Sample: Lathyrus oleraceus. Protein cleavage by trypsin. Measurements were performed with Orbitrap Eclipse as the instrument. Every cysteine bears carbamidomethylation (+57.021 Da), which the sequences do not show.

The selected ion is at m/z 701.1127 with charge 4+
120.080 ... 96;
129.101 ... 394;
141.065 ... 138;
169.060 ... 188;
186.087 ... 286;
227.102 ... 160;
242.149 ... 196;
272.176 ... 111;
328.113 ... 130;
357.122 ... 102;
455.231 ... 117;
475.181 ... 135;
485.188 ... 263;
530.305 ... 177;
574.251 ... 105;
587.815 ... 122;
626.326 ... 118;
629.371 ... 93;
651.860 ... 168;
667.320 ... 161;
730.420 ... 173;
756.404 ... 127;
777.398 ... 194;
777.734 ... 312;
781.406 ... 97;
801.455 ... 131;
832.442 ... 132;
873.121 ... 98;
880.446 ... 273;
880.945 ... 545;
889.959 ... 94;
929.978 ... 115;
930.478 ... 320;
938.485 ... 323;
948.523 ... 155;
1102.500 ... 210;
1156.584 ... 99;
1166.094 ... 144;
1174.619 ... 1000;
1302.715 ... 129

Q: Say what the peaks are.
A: y4+ (530.305) | y5+ +V (629.371) | y6+ +T (730.420) | y7+ +A (801.455) | y8+ +F (948.523) | y10+ +PE (1174.619) | y10++ (587.815) | y11+ +K (1302.715) | y11++ (651.860) | y14++ +DFV (832.442) | y15++ +D (889.959) | y16++ +P (938.485) | y20+++ (777.398) | b2+ +AN (186.087) | y15-H2O++ (880.945) | y20-H2O++ (1156.584) | b2-NH3+ (169.060) | int PE (227.102) | int IQ (242.149) | int PDD (328.113) | int PPM[+15.9949]L (455.231) | int PDDF (475.181) | int PDDFV (574.251) | immonium F (120.080) | y20+++ 13C (777.734)

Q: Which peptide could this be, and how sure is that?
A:
1. ANASKPPM[+15.9949]LPDDFVKPEFATVNIQR, confident

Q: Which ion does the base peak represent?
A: At m/z 1174.619: y10+, corresponding to the last 10 residues (PEFATVNIQR), charge 1+.

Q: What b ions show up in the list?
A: b2.

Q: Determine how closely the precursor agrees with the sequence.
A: Theory gives m/z 701.1127; the error is then 0.0 ppm.

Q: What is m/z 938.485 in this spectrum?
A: At m/z 938.485 the ion is y16++, which denotes the last 16 residues (PDDFVKPEFATVNIQR), charge 2+.